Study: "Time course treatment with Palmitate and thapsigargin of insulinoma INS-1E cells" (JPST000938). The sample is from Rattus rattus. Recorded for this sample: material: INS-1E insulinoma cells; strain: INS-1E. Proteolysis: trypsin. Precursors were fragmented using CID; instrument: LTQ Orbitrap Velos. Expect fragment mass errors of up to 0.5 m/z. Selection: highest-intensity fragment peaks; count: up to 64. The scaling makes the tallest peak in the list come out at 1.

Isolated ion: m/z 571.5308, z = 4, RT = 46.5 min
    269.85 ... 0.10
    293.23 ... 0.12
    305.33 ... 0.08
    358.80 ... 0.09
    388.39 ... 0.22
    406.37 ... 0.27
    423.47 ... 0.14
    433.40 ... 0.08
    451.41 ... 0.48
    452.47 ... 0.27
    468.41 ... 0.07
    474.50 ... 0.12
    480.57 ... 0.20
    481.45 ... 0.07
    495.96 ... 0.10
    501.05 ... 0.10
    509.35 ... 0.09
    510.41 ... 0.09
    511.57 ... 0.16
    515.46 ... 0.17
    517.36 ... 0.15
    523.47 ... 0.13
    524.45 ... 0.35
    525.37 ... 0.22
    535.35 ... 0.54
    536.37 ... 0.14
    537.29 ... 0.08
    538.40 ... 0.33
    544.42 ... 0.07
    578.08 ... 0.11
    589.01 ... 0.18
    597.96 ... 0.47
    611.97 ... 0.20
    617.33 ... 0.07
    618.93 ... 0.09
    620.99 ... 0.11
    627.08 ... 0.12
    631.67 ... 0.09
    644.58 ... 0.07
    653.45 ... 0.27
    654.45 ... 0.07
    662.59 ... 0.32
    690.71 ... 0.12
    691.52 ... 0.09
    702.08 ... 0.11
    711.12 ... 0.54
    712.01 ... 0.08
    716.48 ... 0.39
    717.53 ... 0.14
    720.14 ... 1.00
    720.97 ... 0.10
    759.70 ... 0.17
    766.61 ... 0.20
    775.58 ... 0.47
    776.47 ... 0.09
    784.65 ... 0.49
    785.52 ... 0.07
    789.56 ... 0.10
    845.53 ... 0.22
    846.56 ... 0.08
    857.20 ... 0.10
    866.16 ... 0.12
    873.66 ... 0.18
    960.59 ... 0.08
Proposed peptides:
* (+304.21)-TFYEDEM(+15.99)GSHLDSK(+304.21) (99%)
Modifications: an iTRAQ 8-plex tag on the N-terminus, oxidation on M7 and an iTRAQ 8-plex tag on K14
Elemental formula: C85[13C]14H151N23[15N]2O34S
Mass error: -2.0 ppm
Explained intensity: 49%
Protein match: A kinase (PRKA) anchor protein 8-like (Akap8l, A0A9K3Y6N0)
Residues the ladder does not order: S9-H10
Annotated peaks:
ion	m/z
y(2)^2	269.85
b(1)	406.37
y(1)-H2O	433.40
y(1)	451.41
y(6)^2	495.96
y(7)^2	524.45
y(2)	538.40
y(8)^2	597.96
b(7)^2	618.93
y(3)	653.45
y(3) isotope	654.45
y(9)^2	662.59
b(3)	716.48
b(3) isotope	717.53
y(10)^2	720.14
b(10)^2	759.70
y(4)	766.61
y(11)^2	784.65
b(4)	845.53
b(4) isotope	846.56
y(12)^2	866.16
b(12)^2	873.66
b(5)	960.59